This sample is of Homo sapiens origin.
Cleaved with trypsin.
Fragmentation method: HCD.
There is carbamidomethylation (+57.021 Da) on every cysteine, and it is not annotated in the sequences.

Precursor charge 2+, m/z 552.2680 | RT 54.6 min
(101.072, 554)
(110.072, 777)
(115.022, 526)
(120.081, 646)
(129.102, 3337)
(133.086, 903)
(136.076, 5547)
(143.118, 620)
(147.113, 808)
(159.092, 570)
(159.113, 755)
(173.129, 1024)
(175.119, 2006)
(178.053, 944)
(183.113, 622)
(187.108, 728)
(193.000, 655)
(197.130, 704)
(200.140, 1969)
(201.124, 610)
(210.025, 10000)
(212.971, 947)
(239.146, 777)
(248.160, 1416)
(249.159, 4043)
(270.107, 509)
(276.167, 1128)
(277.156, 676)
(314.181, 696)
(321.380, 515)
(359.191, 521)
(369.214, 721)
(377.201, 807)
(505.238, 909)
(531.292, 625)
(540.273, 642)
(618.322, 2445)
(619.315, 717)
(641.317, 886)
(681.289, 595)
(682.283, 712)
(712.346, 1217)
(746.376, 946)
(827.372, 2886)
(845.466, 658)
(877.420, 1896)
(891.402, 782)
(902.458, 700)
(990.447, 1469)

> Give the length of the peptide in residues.
It has 9 residues.

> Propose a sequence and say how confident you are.
LYDATYETK 0.99

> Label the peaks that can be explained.
147.113,y1 +K
248.160,y2 +T
377.201,y3 +E
540.273,y4 +Y
641.317,y5 +T
712.346,y6 +A
827.372,y7 +D
990.447,y8 +Y
277.156,b2 +LY
129.102,y1-H2O
359.191,y3-H2O
249.159,a2
136.076,Y immonium

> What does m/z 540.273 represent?
m/z 540.273 is identified as y4, representing the last 4 residues (YETK), charge 1+.